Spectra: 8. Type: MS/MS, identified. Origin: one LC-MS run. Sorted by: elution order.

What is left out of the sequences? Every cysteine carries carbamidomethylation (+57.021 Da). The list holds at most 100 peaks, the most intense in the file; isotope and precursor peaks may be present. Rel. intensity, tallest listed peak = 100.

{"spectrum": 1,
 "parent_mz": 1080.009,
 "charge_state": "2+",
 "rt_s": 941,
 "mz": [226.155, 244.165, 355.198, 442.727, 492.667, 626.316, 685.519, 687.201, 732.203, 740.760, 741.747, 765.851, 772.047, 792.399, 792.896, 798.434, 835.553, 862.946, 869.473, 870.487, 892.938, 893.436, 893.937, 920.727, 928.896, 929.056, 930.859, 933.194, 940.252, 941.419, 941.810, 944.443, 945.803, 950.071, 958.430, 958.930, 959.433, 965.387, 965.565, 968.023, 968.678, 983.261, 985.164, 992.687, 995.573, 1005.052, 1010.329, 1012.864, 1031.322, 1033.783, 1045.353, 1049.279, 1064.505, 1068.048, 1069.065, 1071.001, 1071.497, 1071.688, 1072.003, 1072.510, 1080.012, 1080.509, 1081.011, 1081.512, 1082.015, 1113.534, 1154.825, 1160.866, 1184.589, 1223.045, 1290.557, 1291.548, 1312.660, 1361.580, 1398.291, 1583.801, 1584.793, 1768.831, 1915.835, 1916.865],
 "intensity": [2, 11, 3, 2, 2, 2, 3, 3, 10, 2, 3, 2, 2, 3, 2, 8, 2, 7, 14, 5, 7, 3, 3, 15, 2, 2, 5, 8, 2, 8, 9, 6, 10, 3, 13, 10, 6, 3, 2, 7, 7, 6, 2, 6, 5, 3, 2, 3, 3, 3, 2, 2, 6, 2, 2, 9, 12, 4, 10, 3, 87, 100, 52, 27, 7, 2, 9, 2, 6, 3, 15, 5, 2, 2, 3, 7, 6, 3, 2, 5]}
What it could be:
1. ASTDNSPSSKAEDAPAKEEPK (fairly high)
Fragment ions: y2 244.165; y7 798.434; y8 869.473; y10 1113.534; y11 1184.589; y12 1312.660; y15 1583.801; y15++ 792.399; y17++ 892.938; b13 1290.557; b14 1361.580; b19 1915.835; b19++ 958.430; y2-H2O 226.155; y3-H2O 355.198; precursor-H2O++ 1071.001; precursor++ 1080.012; y15++ isotope 792.896; y17++ isotope 893.436; y17++ 2nd isotope 893.937; b19++ isotope 958.930; b19++ 2nd isotope 959.433; precursor-H2O++ isotope 1071.497; precursor-H2O++ 2nd isotope 1072.003; precursor-H2O++ 3rd isotope 1072.510; precursor++ isotope 1080.509; precursor++ 2nd isotope 1081.011; precursor++ 3rd isotope 1081.512; y15 isotope 1584.793

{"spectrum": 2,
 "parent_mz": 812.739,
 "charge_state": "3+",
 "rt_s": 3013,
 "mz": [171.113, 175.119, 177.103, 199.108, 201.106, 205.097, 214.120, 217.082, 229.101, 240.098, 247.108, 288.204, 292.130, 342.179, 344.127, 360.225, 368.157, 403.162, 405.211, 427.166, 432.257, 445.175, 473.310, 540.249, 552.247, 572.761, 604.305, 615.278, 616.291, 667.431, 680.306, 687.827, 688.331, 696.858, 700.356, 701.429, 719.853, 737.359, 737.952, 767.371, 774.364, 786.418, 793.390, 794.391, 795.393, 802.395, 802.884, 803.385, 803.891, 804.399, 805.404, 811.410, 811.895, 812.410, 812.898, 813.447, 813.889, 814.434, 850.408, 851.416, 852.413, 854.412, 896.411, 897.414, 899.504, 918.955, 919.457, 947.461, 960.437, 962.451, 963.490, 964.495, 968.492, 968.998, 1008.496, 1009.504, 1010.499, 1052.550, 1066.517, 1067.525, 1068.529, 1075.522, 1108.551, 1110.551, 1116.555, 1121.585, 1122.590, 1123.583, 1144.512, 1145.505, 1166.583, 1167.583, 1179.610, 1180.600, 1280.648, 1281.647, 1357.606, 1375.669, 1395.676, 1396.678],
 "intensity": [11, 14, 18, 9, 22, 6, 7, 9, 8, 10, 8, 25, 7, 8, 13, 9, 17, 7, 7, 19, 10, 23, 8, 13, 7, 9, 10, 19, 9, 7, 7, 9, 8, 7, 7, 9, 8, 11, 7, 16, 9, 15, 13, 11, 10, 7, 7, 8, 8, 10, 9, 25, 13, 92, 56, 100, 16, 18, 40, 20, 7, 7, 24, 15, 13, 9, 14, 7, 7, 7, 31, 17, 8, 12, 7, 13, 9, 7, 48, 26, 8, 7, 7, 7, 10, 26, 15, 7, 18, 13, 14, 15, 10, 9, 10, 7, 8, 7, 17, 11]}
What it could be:
1. GFSEEQLRQGQNVIGLQM(+15.99)GSNK (high)
Fragment ions: y4 405.211; y5 552.247; y6 680.306; y7 793.390; y8 850.408; y9 963.490; y20++ 1116.555; b2 205.097; b3 292.130; b8 947.461; b9 1075.522; b12++ 687.827; b13++ 737.359; y8-CH4SO 786.418; y9-CH4SO 899.504; b4-H2O 403.162; b12-NH3 1357.606; a2 177.103; internal QNV 342.179; b12++ isotope 688.331; y7 isotope 794.391; y7 2nd isotope 795.393; y8 isotope 851.416; y8 2nd isotope 852.413; y9 isotope 964.495

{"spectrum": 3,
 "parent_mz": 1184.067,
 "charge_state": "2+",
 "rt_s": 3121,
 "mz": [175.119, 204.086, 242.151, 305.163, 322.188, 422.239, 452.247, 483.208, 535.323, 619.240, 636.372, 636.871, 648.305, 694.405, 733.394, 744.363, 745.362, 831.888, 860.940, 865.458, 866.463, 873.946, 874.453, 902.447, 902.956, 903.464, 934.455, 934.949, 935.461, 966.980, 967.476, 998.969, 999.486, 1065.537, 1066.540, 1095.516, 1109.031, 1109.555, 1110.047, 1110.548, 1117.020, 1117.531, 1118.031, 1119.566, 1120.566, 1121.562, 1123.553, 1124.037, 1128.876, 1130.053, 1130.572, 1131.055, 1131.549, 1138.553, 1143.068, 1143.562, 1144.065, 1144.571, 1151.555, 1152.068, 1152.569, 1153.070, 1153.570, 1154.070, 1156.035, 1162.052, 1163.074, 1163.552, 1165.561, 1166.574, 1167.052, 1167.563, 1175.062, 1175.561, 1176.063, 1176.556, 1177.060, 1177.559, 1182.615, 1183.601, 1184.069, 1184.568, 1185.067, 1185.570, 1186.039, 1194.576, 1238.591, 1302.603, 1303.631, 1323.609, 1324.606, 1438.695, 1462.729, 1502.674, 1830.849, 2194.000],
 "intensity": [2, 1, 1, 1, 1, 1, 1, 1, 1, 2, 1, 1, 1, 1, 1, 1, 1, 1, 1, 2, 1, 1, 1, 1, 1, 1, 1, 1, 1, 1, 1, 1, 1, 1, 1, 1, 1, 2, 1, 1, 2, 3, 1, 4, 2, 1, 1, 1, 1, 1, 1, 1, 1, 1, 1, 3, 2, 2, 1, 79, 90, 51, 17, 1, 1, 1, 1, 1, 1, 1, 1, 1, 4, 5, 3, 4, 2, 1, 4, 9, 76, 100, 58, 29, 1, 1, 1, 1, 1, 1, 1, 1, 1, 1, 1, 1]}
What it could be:
1. LQEEM(+15.99)LQREEAENTLQSFR (fairly high)
Fragment ions: y1 175.119; y2 322.188; y7 865.458; y9 1065.537; y10 1194.576; y11 1323.609; y14++ 860.940; y15++ 934.455; y16++ 998.969; b2 242.151; b10 1302.603; b12 1502.674; b15 1830.849; y2-NH3 305.163; y6-H2O 733.394; y16-CH4SO++ 966.980; b4-NH3 483.208; b9-CH4SO 1109.555; precursor-CH4SO++ 1152.068; precursor-H2O++ 1175.062; precursor++ 1184.069; y7 isotope 866.463; y15++ isotope 934.949; y16-CH4SO++ isotope 967.476; y9 isotope 1066.540; precursor-CH4SO++ isotope 1152.569; precursor-CH4SO++ 2nd isotope 1153.070; precursor-CH4SO++ 3rd isotope 1153.570; precursor-H2O++ isotope 1175.561; precursor-H2O++ 2nd isotope 1176.063; precursor-H2O++ 3rd isotope 1176.556; precursor++ isotope 1184.568; precursor++ 2nd isotope 1185.067; precursor++ 3rd isotope 1185.570

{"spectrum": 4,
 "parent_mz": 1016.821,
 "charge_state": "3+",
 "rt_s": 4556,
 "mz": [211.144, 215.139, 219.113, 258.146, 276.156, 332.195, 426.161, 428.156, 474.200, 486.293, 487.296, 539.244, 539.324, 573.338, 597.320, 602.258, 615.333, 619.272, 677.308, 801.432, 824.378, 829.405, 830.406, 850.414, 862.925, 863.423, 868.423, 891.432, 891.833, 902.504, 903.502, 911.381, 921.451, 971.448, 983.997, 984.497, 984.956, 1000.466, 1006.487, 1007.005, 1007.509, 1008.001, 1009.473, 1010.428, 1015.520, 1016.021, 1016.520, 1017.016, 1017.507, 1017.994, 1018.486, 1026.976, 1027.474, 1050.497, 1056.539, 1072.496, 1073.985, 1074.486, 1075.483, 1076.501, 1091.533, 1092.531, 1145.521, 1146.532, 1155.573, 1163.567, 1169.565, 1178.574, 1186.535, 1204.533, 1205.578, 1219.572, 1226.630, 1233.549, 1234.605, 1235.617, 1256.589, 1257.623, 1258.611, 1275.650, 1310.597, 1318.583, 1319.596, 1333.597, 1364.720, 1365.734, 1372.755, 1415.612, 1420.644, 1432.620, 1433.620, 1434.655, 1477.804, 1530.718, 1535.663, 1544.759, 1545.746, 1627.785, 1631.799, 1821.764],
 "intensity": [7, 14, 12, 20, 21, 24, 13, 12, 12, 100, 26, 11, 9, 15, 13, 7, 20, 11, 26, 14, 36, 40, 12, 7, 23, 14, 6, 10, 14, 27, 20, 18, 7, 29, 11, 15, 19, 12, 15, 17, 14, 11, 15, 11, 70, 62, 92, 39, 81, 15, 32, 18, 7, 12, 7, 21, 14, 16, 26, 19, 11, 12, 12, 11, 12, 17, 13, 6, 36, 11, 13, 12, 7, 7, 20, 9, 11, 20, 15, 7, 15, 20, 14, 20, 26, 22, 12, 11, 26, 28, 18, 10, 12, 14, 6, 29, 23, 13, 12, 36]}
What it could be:
1. MKLTVIDTPGFGDQINNENCWEPIEK (fairly high)
Fragment ions: y2 276.156; y4 486.293; y5 615.333; y8 1075.483; y9 1204.533; y10 1318.583; y11 1432.620; y18++ 1073.985; b8 902.504; y2-H2O 258.146; y5-H2O 597.320; internal PGFGD 474.200; internal PGFGDQ 602.258; y4 isotope 487.296; b8 isotope 903.502; y18++ isotope 1074.486; y10 isotope 1319.596; y11 isotope 1433.620

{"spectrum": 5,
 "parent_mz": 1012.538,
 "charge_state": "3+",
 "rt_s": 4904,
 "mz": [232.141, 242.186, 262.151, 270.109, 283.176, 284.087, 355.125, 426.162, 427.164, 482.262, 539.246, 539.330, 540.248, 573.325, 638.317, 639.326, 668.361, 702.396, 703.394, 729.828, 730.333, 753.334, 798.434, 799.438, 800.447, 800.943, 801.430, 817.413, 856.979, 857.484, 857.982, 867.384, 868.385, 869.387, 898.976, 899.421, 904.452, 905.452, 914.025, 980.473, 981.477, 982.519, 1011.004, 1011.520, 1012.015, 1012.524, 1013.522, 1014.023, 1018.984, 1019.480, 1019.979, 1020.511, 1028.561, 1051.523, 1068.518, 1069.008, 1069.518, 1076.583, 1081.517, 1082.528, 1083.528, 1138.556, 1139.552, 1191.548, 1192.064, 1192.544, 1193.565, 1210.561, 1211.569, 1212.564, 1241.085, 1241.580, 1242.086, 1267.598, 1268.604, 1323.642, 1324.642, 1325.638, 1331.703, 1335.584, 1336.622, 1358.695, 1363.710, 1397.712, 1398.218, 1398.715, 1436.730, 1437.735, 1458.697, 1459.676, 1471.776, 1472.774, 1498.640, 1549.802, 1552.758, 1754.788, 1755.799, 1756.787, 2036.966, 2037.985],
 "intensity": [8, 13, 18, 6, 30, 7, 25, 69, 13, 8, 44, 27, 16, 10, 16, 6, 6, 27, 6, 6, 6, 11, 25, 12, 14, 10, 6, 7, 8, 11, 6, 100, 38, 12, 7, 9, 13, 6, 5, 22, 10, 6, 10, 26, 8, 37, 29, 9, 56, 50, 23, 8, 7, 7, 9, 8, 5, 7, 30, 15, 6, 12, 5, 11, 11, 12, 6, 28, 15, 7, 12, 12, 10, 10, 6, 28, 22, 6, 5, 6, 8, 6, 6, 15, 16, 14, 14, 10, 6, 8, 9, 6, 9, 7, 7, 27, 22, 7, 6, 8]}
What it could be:
1. LKPGDLVGVNKDSYLILETLPTEYDSR (fairly high)
Fragment ions: y2 262.151; y7 867.384; y8 980.473; y9 1081.517; y10 1210.561; y11 1323.642; y12 1436.730; y13 1549.802; y25++ 1397.712; b2 242.186; b15++ 800.447; b16++ 856.979; b19++ 1028.561; y10-H2O 1192.544; internal PGD 270.109; internal KPG 283.176; internal PGDLV 482.262; b15++ isotope 800.943; b16++ isotope 857.484; b16++ 2nd isotope 857.982; y7 isotope 868.385; y7 2nd isotope 869.387; y8 isotope 981.477; y9 isotope 1082.528; y9 2nd isotope 1083.528; y10 isotope 1211.569; y10 2nd isotope 1212.564; y11 isotope 1324.642; y11 2nd isotope 1325.638; y25++ isotope 1398.218; y25++ 2nd isotope 1398.715; y12 isotope 1437.735

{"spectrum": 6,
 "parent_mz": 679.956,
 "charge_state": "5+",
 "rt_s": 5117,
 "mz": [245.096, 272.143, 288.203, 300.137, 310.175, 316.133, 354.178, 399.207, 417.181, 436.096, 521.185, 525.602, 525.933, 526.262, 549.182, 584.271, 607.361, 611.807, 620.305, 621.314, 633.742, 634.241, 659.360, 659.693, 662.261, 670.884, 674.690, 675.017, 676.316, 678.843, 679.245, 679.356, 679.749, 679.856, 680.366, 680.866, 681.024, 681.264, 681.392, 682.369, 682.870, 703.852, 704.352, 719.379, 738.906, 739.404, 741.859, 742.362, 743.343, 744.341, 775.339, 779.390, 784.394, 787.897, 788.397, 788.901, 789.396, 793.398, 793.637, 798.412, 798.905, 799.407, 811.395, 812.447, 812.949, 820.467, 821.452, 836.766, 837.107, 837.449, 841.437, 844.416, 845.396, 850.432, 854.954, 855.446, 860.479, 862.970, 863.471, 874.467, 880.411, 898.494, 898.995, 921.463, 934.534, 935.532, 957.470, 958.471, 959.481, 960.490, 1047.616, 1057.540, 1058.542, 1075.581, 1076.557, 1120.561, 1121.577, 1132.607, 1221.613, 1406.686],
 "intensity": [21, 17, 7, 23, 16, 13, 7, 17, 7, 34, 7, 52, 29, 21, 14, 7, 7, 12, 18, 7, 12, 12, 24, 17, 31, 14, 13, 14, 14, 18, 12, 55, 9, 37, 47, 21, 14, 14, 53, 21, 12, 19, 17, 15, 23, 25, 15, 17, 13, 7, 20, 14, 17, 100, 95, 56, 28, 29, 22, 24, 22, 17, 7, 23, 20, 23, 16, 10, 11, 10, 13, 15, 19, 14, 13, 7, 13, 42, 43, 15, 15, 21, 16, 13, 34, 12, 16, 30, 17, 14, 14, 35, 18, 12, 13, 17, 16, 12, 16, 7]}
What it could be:
1. LICCDILDVLDKHLIPAANTGESKVFYYK (high)
Fragment ions: y2 310.175; y4 620.305; y5 719.379; y9 1120.561; y10 1221.613; y12 1406.686; y12++ 703.852; y14++ 787.897; y14+++ 525.602; y22+++ 836.766; y23+++ 874.467; b5 662.261; b6 775.339; b13++ 798.412; b14++ 854.954; b23+++ 850.432; y14-NH3++ 779.390; internal PAAN 354.178; internal CCD 436.096; internal ICCD 549.182; y14+++ isotope 525.933; y14+++ 2nd isotope 526.262; y4 isotope 621.314; y12++ isotope 704.352; y14++ isotope 788.397; y14++ 2nd isotope 788.901; y14++ 3rd isotope 789.396; y22+++ isotope 837.107

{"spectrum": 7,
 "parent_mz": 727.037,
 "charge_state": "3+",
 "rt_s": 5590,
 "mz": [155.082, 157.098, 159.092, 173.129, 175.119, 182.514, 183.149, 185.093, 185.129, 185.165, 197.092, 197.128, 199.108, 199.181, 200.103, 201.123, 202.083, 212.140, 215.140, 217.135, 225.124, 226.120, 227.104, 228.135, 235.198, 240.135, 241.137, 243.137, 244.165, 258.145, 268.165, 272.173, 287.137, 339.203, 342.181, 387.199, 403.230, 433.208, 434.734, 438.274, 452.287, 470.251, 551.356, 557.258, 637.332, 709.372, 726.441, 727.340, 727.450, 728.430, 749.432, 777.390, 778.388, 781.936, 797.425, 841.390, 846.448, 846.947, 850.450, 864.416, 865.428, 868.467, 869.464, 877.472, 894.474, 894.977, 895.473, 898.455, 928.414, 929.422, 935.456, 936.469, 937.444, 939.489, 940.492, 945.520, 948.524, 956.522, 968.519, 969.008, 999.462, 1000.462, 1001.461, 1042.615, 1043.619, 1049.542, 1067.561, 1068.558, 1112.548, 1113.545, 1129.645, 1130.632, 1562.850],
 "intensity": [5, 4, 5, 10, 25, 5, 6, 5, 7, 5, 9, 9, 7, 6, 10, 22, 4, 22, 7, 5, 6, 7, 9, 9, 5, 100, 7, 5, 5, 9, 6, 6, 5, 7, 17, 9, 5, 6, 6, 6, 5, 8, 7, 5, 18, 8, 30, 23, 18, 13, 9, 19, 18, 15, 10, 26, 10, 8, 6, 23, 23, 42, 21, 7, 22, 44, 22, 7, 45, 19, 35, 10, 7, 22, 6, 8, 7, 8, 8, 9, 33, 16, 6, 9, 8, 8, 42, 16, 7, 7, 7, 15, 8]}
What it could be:
1. LPQLVDMAAQIASGM(+15.99)AYVER (high)
Fragment ions: y1 175.119; y3 403.230; y5 637.332; y7 841.390; y8 928.414; y9 999.462; y10 1112.548; y16++ 864.416; b3 339.203; b4 452.287; b5 551.356; b7 797.425; b8 868.467; b9 939.489; b10 1067.561; y2-NH3 287.137; y7-CH4SO 777.390; y9-CH4SO 935.456; b8-H2O 850.450; b10-H2O 1049.542; a2 183.149; internal PQLV 438.274; y7-CH4SO isotope 778.388; b8 isotope 869.464; y8 isotope 929.422; b9 isotope 940.492; y9 isotope 1000.462; y9 2nd isotope 1001.461; b10 isotope 1068.558; y10 isotope 1113.545

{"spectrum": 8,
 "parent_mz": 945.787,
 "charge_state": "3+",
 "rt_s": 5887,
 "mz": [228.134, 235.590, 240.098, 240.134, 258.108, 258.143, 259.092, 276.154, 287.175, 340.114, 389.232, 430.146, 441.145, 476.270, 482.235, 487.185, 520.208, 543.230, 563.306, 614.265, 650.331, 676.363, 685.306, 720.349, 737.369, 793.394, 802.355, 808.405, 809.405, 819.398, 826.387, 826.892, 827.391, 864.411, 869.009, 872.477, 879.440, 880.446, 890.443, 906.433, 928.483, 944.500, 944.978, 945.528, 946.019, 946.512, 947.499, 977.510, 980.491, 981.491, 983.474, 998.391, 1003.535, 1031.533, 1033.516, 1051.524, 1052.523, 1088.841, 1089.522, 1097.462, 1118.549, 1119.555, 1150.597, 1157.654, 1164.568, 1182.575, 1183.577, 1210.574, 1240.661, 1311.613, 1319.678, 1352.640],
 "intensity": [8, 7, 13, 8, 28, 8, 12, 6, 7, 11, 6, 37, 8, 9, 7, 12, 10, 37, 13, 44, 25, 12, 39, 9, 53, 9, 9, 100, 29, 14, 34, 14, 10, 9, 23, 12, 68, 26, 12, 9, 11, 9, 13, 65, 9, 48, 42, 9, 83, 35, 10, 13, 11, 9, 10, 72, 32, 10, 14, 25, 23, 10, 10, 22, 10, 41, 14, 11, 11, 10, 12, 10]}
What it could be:
1. EKLCYVALDFEQEMATVASSSSLEK (fairly high)
Fragment ions: y2 276.154; y3 389.232; y4 476.270; y5 563.306; y6 650.331; y7 737.369; y8 808.405; y12 1210.574; b2 258.143; b6 793.394; b7 864.411; b8 977.510; y7-NH3 720.349; y9-NH3 890.443; b2-H2O 240.134; y8 isotope 809.405

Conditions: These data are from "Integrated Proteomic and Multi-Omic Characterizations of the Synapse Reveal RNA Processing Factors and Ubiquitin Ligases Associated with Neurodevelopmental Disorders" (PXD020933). Species listed for the study: Homo sapiens and Mus musculus. The study maps the composition of the excitatory synapse by proteomics of postsynaptic density (PSD) preparations from human iPSC-derived induced neurons and third-trimester fetal human cortex. It also maps the interactors of the neurodevelopmental disorder proteins CUL3 and DDX3X by immunoprecipitation from adult mouse cortex, with IgG as control. Sample details: strain: hiPSC-derived induced neurons; material: induced neurons; time: 3 weeks; extract: postsynaptic density fraction. The sample was digested using trypsin. Mass spectrometer Q Exactive, fragmentation HCD.